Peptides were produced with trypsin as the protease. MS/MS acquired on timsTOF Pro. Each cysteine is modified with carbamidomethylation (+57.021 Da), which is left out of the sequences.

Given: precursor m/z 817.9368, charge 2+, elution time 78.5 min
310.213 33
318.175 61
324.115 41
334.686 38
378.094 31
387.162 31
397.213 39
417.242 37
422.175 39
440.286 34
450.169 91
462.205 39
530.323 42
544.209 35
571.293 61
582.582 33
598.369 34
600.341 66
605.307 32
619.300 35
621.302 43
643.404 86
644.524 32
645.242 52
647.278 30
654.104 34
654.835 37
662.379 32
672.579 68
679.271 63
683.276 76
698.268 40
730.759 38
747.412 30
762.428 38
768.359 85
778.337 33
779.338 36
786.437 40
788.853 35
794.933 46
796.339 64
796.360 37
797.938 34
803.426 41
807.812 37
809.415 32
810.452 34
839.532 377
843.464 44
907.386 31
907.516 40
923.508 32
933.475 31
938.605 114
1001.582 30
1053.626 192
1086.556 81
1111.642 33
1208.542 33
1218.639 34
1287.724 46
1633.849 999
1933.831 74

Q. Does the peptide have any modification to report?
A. Yes, it carries oxidation on M5.

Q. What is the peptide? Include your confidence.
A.
- SFISM[+15.9949]DVPVLIVNGK | 0.99

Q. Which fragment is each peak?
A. internal-PVL = 310.21 | y3 = 318.18 | y4 = 417.24 | internal-LIVN = 440.29 | y5 = 530.32 | y6 = 643.40 | b6-H2O = 679.27 | a7 = 768.36 | b7-H2O = 778.34 | b7 = 796.36 | y8 = 839.53 | y9 = 938.61 | y10 = 1053.63 | b11 = 1218.64

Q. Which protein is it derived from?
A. Adducin 3 (ADD3, A0A3Q1NDE1), residues 618 to 632.

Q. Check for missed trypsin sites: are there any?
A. It has none.

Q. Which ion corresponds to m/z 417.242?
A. It is y4 at m/z 417.242: the last 4 residues (VNGK), charge 1+.